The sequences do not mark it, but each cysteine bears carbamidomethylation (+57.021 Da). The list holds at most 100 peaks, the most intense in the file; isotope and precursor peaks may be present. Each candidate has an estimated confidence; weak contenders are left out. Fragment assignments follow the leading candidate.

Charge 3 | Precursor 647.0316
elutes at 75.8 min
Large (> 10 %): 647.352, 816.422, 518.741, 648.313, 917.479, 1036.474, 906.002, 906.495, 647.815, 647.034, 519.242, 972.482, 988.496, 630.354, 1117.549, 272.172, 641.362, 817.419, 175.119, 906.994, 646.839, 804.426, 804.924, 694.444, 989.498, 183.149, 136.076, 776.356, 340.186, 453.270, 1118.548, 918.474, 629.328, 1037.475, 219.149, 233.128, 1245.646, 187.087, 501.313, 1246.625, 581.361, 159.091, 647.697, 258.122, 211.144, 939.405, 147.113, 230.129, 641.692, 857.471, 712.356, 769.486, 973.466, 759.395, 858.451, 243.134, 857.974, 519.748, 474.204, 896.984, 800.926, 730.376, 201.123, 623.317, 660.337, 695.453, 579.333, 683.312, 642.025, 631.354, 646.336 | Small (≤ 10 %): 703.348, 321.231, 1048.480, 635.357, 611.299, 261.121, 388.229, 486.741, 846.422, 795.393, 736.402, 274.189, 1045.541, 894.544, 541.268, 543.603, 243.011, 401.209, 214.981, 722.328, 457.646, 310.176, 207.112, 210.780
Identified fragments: 175.119: y1, 274.189: y2, 321.231: b3-H2O, 340.186: PLE internal, 388.229: y3, 453.270: PLEI internal, 501.313: y4, 581.361: b5, 623.317: y11++, 630.354: y5, 631.354: y5 13C, 641.362: p-NH3+++, 641.692: p-NH3+++ 13C, 642.025: p-NH3+++ 13C2, 647.034: p+++, 694.444: b6, 695.453: b6 13C, 736.402: y13++, 759.395: y6, 800.926: y14++, 816.422: y7, 817.419: y7 13C, 857.471: y15++, 857.974: y15++ 13C, 896.984: y16-H2O++, 906.002: y16++, 917.479: y8, 988.496: y9, 989.498: y9 13C, 1117.549: y10, 1118.548: y10 13C, 1245.646: y11
Candidate peptides: {"KPLEIIKEATGEELNVR": 0.99}
Modifications: none
Chemical formula: C85H147N23O28
Calculated mass: 1938.0786 Da
Precursor mass error: -2.9 ppm
Matched intensity: 37%
Bonds covered: 16 of 16
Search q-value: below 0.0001
Protein: Metal-dependent carboxypeptidase (BATR1942_08895, A0ABN3ZD92)
Residues: 469-485
Residues the ladder does not order: none

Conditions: Organism: Bacillus atrophaeus ATCC 9372. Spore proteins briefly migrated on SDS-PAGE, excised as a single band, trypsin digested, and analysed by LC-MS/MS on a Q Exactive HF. Experimental condition: strain: ATCC 9372; material: spores; extract: SDS-PAGE single band, trypsin digest. Digestion protease: trypsin. The measurements were made on Q Exactive HF.